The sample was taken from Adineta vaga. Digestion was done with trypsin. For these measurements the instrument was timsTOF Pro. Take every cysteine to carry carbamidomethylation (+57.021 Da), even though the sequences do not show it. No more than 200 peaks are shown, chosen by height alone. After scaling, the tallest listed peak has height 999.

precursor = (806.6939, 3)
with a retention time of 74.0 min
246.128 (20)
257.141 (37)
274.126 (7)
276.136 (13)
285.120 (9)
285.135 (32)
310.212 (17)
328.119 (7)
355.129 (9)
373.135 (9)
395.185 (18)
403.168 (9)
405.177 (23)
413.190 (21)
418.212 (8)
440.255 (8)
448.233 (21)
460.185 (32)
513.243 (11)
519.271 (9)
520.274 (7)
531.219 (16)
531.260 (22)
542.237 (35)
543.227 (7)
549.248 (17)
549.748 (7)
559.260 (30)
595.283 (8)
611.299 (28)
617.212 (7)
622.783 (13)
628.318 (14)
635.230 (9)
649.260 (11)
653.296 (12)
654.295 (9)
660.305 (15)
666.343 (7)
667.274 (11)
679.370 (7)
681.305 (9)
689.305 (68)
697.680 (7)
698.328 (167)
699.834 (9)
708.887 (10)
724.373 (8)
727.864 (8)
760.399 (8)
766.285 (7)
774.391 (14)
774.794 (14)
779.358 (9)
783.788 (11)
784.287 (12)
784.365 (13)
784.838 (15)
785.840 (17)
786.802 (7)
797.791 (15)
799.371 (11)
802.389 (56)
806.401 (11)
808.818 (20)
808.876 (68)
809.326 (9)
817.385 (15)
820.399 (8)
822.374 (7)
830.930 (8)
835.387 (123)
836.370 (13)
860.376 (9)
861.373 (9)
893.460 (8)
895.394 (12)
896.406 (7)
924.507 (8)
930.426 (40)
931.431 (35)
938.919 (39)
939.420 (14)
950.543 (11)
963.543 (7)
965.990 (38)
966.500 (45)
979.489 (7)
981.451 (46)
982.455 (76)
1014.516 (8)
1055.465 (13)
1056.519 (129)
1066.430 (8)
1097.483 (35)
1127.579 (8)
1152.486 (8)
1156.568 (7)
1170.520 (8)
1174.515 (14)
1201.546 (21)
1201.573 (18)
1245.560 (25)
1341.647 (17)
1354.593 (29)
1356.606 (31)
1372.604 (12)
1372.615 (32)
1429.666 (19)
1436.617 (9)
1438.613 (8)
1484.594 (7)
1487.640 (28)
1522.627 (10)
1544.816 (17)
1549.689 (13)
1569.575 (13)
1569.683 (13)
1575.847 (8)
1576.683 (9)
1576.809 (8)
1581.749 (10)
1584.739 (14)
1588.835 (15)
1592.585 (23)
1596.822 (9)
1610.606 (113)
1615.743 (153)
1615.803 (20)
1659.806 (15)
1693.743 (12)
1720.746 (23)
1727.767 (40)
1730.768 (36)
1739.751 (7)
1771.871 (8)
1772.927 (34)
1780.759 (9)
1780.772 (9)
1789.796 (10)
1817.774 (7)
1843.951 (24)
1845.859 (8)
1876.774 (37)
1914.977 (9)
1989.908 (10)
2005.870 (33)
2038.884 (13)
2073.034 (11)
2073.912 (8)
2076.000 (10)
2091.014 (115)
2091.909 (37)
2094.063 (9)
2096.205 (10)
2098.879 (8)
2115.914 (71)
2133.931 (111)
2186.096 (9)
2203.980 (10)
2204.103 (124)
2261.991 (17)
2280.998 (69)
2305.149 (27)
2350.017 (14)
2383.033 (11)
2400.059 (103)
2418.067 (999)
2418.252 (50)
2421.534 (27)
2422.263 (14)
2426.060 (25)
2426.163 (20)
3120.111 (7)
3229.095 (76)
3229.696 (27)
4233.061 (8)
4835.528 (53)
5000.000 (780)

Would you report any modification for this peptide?
No reportable modification.

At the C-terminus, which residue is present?
Arginine, written R.

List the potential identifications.
HFQEFIEDQFDFHSYCLR, probability 99%

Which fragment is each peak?
- 448.233: y3
- 611.299: y4
- 698.328: y5
- 835.387: y6
- 982.455: y7
- 1097.483: y8
- 549.248: y8++
- 622.783: y9++
- 1372.615: y10
- 1487.640: y11
- 938.919: y14++
- 2005.870: y15
- 2133.931: y16
- 2280.998: y17
- 285.135: b2
- 413.190: b3
- 542.237: b4
- 689.305: b5
- 802.389: b6
- 1174.515: b9
- 1436.617: b11
- 1720.746: b13
- 681.305: y5-NH3
- 817.385: y6-H2O
- 1354.593: y10-H2O
- 2115.914: y16-H2O
- 395.185: b3-H2O
- 257.141: a2
- 774.391: a6
- 2418.067: precursor
- 373.135: internal EDQ
- 405.177: internal FQE
- 549.748: y8++ M+1
- 939.420: y14++ M+1

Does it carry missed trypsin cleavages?
None were missed.

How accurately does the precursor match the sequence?
We calculate m/z 806.6918, so the error is +2.6 ppm.

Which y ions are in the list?
y3, y4, y5, y6, y7, y8, y9, y10, y11, y14, y15, y16 and y17.

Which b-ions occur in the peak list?
b2, b3, b4, b5, b6, b9, b11 and b13.